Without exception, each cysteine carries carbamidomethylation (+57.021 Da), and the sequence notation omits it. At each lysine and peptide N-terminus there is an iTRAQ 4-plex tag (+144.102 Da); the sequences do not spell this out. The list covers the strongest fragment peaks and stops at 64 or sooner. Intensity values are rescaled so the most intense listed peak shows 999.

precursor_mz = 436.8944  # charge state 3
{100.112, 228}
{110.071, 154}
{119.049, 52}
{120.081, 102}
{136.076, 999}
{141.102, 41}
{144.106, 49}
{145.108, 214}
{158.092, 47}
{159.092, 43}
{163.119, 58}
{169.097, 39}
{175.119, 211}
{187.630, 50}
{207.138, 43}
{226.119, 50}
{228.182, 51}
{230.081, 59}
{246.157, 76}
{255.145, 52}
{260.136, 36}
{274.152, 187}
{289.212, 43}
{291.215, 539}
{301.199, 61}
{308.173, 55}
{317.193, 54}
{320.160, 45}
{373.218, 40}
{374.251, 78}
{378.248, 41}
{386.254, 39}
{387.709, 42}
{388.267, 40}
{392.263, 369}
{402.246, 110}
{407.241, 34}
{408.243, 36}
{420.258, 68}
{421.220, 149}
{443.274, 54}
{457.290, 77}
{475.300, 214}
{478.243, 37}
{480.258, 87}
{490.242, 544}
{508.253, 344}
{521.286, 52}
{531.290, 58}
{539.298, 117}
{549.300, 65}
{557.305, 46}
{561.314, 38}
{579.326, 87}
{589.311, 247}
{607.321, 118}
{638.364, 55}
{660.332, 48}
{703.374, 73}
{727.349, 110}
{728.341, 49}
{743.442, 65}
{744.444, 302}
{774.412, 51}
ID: EFSVYM[+15.9949]TK, probability 99%
PTMs: oxidation on M6 | Precursor error: -4.7 ppm | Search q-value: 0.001 | Protein: Aspartate aminotransferase, mitochondrial (Got2, P05202) | Order taken from the database: none
Peaks accounted for: y1+ = 291.215 | y2+ = 392.263 | y3+ = 539.298 | b1+ = 274.152 | b2+ = 421.220 | b3+ = 508.253 | b4+ = 607.321 | y2-H2O+ = 374.251 | y2-H2O++ = 187.630 | y3-CH4SO+ = 475.300 | y3-H2O+ = 521.286 | y4-CH4SO+ = 638.364 | b3-H2O+ = 490.242 | b4-H2O+ = 589.311 | a1+ = 246.157 | a3+ = 480.258 | a4+ = 579.326 | imm(F) = 120.081 | imm(Y) = 136.076 | cleaved tag = 145.108

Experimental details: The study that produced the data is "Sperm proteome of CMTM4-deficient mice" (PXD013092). The specimen is from Mus musculus. Conditions of this sample: material: sperm; itraq mix: Cmtm4 knockout and wild type. Peptides were produced with trypsin as the protease. MS/MS acquired on Q Exactive.